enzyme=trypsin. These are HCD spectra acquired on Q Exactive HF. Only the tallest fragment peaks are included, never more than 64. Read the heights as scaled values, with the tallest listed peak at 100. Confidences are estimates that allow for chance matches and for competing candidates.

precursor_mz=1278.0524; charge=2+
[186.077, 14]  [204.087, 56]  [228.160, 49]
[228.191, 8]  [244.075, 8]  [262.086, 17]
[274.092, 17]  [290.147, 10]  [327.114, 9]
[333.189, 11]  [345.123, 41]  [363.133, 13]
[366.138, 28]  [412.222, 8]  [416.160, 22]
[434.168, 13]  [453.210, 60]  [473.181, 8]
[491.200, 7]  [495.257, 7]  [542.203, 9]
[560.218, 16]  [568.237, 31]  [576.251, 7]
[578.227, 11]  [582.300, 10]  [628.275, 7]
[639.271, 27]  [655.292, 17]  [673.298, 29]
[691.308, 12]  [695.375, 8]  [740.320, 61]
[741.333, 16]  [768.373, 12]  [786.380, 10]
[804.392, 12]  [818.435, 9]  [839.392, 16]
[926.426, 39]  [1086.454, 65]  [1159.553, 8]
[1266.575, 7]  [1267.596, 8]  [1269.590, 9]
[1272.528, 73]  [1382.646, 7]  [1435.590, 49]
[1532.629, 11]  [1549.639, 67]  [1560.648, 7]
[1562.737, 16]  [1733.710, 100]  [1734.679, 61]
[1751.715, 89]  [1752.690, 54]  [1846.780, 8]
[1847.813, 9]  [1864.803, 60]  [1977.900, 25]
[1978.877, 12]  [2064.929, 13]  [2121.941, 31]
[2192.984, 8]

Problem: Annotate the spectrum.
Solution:
| m/z | ion |
|---|---|
| 290.147 | y(2) +DR |
| 453.210 | y(3) +Y |
| 568.237 | y(4) +D |
| 639.271 | y(5) +A |
| 740.320 | y(6) +T |
| 839.392 | y(7) +V |
| 926.426 | y(8) +S |
| 1086.454 | y(9) +C[+57.0215] |
| 1272.528 | y(10) +W |
| 1435.590 | y(11) +Y |
| 1549.639 | y(12) +N |
| 1751.715 | y(13) +W[+15.9949] |
| 1864.803 | y(14) +L |
| 1977.900 | y(15) +L |
| 2064.929 | y(16) +S |
| 2121.941 | y(17) +G |
| 2192.984 | y(18) +A |
| 262.086 | b(2) +C[+57.0215]T |
| 363.133 | b(3) +T |
| 434.168 | b(4) +A |
| 491.200 | b(5) +G |
| 578.227 | b(6) +S |
| 691.308 | b(7) +L |
| 804.392 | b(8) +L |
| 1532.629 | y(12)-NH3 |
| 1733.710 | y(13)-H2O |
| 1734.679 | y(13)-NH3 |
| 1846.780 | y(14)-H2O |
| 244.075 | b(2)-H2O |
| 345.123 | b(3)-H2O |
| 416.160 | b(4)-H2O |
| 473.181 | b(5)-H2O |
| 560.218 | b(6)-H2O |
| 673.298 | b(7)-H2O |
| 786.380 | b(8)-H2O |

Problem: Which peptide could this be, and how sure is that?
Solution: C[+57.0215]TTAGSLLW[+15.9949]NYWC[+57.0215]SVTADYDR, probability 0.90